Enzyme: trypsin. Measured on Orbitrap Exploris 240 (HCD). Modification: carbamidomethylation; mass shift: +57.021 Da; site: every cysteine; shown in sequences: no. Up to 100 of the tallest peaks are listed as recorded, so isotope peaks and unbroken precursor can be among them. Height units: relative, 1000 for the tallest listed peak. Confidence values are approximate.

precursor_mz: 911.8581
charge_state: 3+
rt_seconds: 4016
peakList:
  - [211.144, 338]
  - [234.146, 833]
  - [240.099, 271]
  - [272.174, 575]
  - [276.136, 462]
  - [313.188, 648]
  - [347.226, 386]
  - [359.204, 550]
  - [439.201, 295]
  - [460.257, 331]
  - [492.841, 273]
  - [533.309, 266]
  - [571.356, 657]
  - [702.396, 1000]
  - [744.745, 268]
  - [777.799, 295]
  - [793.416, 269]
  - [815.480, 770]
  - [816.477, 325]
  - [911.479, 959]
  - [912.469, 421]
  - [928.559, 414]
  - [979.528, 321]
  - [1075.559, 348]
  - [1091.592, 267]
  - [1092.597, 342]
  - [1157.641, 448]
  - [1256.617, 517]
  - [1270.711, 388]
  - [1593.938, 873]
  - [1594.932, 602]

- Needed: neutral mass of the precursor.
  A neutral mass of 2732.552 Da follows from (m/z − 1.00728) × 3.

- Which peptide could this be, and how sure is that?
  AIQFYLEFKPLLLNDLLMVLSPR - 0.99

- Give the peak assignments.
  [(272.174, "y2+"), (359.204, "y3+"), (571.356, "y5+"), (702.396, "y6+"), (815.480, "y7+"), (928.559, "y8+"), (1157.641, "y10+"), (1270.711, "y11+"), (1593.938, "y14+"), (313.188, "b3+"), (460.257, "b4+"), (211.144, "internal PL"), (276.136, "internal QF"), (816.477, "y7+ isotope"), (1594.932, "y14+ isotope")]

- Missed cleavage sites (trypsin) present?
  No site was missed.

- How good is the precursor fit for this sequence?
  With a calculated m/z of 911.8519, the error comes to +6.8 ppm.

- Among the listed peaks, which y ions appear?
  y2, y3, y5, y6, y7, y8, y10, y11 and y14.

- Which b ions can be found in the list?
  b3 and b4.